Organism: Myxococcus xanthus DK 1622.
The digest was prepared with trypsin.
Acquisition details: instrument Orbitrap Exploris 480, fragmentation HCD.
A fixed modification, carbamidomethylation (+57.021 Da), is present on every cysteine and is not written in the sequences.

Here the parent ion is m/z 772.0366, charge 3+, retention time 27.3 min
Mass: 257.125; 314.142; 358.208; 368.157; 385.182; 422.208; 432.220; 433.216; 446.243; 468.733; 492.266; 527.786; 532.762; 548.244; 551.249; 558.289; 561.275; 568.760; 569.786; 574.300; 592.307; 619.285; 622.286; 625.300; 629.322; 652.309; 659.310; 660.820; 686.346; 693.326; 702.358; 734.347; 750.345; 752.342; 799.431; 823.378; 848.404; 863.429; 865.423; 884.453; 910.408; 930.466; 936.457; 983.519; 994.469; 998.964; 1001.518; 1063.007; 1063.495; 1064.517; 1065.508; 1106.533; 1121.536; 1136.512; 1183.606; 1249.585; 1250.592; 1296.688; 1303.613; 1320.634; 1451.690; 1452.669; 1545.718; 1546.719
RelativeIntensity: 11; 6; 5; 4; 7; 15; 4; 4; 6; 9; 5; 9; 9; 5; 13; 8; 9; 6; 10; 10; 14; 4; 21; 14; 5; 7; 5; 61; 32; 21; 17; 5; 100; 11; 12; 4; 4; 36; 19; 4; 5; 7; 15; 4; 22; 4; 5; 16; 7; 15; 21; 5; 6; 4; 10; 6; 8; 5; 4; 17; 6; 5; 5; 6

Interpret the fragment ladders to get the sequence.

Precursor m/z = 772.0366, charge = 3+, neutral mass = 2313.088 Da.

From the C-terminus, the y series, with water plus one proton (19.018) as its origin:
y? 422.208: +403.190 = residues not identified by this step
y? 551.249: +129.041 = E
y? 622.286: +71.037 = A
y? 693.326: +71.040 = A
y? 750.345: +57.019 = G
y? 863.429: +113.084 = L/I
y? 994.469: +131.040 = M
y? 1065.508: +71.039 = A
y? 1250.592: +185.084 = possibly A + N, or G + Q (order not shown)
MH+ minus the last y ion: 1063.50 = residues not identified by this step

b ladder, starting at 1.007 for a proton, read from the N-terminus:
b? 446.243: +445.236 = residues not identified by this step
b? 574.300: +128.057 = Q
b? 702.358: +128.058 = Q
b? 865.423: +163.065 = Y
b? 936.457: +71.034 = A
b? 1064.517: +128.060 = Q
b? 1121.536: +57.019 = G
b? 1249.585: +128.049 = Q
b? 1320.634: +71.049 = A
b? 1451.690: +131.056 = M

That gives [445.236]QQYAQGQAMLGAAE[403.190]; these steps do not settle the rest. Mass does not tell L from I, so L stands for either.

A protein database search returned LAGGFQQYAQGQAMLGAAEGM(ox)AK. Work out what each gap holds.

445.236: LAGGF, 445.233 by calculation
403.190: GM(ox)AK, 403.189 by calculation
Its calculated mass is 2313.088 Da, and the precursor gives 2313.088.

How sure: 99%
Ions assigned: 257.125 -> QQ internal, 358.208 -> y(4)-64, 385.182 -> AQGQ internal, 422.208 -> y(4), 432.220 -> y(9)(2+), 446.243 -> b(5), 551.249 -> y(5), 558.289 -> y(6)-64, 574.300 -> b(6), 622.286 -> y(6), 629.322 -> y(7)-64, 686.346 -> y(8)-64, 693.326 -> y(7), 702.358 -> b(7), 734.347 -> y(22)(3+), 750.345 -> y(8), 799.431 -> y(9)-64, 848.404 -> b(8)-17, 863.429 -> y(9), 865.423 -> b(8), 930.466 -> y(10)-64, 936.457 -> b(9), 994.469 -> y(10), 1064.517 -> b(10), 1065.508 -> y(11), 1121.536 -> b(11), 1249.585 -> b(12), 1250.592 -> y(13), 1303.613 -> b(13)-17, 1320.634 -> b(13), 1451.690 -> b(14)